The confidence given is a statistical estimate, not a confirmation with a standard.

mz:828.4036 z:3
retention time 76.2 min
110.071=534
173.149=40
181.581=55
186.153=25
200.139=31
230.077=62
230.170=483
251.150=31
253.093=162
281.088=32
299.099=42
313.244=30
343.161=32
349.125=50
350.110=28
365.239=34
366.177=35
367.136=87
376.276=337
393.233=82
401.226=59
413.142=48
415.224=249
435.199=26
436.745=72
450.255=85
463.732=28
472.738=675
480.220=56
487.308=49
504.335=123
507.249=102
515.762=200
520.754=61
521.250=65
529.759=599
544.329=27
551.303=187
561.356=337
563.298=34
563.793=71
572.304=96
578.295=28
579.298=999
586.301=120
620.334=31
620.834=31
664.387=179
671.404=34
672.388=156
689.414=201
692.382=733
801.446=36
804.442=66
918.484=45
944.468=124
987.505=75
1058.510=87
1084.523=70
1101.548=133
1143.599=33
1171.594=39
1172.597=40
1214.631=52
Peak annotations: 579.298: b3 | 692.382: b4 | 472.738: b6++ | 529.759: b7++ | 110.071: immonium H | 230.170: tag ion | 376.276: y1 | 561.356: y3 | 415.224: b5++ | 689.414: y4 | 551.303: a3 | 664.387: a4 | 253.093: int. HD | 672.388: y4-NH3 | 1101.548: y8-H3PO4 | 944.468: b6 | 504.335: y2 | 586.301: b8++ | 1058.510: b7 | 367.136: int. HDN | 450.255: b2 | 393.233: b1 | 987.505: y7-H3PO4 | 804.442: y5 | 521.250: b7-NH3++ | 230.077: int. DN | 520.754: b7-H2O++ | 480.220: int. IHDN | 1214.631: y9-H3PO4 | 487.308: y2-NH3 | 918.484: y6 | 1172.597: b8 isotope | 1171.594: b8 | 366.177: int. IHD | 365.239: a1 | 671.404: y4-H2O | 1143.599: a8 | 343.161: int. DNL | 251.150: int. IH | 463.732: b6-H2O++ | 544.329: y3-NH3
Candidates, best first:
  [TMT6plex]-YGEIHDNLLNS[Phospho]NDQGQK[TMT6plex], probability 99%
Molecular formula: C97[13C]8H166N27[15N]2O38P
Precursor error: -0.2 ppm
Explained intensity: 86%
Bonds covered: 14 of 16
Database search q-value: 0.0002
From protein: NTF2 domain-containing protein (PF3D7_1423700, Q8ILL5)
Residues: 351-367
Taxon: Plasmodium falciparum
Residues the ladder does not order: L9-S11

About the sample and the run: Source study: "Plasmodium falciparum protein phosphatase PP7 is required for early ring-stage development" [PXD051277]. The sample is from Plasmodium falciparum 3D7. Experimental condition: strain: 3D7 DiCre PP7-HA:loxP; material: schizonts (saponin-lysed parasite pellet); medium: RPMI 1640 with Albumax II in human erythrocytes; extract: SMOAC phosphopeptide enrichment, basic reversed-phase fractionation; tmt channels: vehicle (DMSO) vs rapamycin-induced PP7 disruption, 5 each; fraction: fraction 4. The protease here was trypsin. Fragmentation: HCD; instrument: Orbitrap Eclipse.